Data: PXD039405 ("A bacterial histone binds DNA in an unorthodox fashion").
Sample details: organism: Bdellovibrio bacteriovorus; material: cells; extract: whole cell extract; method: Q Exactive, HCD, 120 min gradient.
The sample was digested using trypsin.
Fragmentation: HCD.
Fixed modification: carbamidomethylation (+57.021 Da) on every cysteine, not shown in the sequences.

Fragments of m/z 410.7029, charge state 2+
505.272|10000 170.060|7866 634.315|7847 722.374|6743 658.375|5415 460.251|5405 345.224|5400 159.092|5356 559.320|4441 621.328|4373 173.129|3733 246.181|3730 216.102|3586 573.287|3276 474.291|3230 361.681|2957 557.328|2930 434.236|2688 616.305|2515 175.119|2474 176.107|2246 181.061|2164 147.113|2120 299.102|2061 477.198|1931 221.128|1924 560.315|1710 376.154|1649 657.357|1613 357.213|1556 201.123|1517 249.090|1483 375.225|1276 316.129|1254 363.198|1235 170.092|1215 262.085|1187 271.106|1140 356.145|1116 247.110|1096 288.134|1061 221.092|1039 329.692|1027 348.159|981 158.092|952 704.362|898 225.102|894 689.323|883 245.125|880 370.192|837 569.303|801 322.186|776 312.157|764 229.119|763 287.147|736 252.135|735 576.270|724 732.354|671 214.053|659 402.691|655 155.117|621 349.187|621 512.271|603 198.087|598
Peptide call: WEAATSR, probability 99%
Mods: none
Precursor mass error: +4.5 ppm
Backbone bonds with an ion: 5 of 6
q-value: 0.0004
Fragment annotation:
- y1 +R, 175.119
- y3 +TS, 363.198
- y4 +A, 434.236
- y5 +A, 505.272
- y6 +E, 634.315
- b2 +WE, 316.129
- y1-NH3, 158.092
- y2-NH3, 245.125
- y6-H2O, 616.305
- a2, 288.134
- immonium W, 159.092
Likely interfering peptide: VTM(ox)VEVK, 2+, precursor 411.23. Ions: y1 147.113, b2 201.123, y2 246.181, b3 348.159, y3 375.225, y4 474.291, b5 576.270, y5 621.328, y6 722.374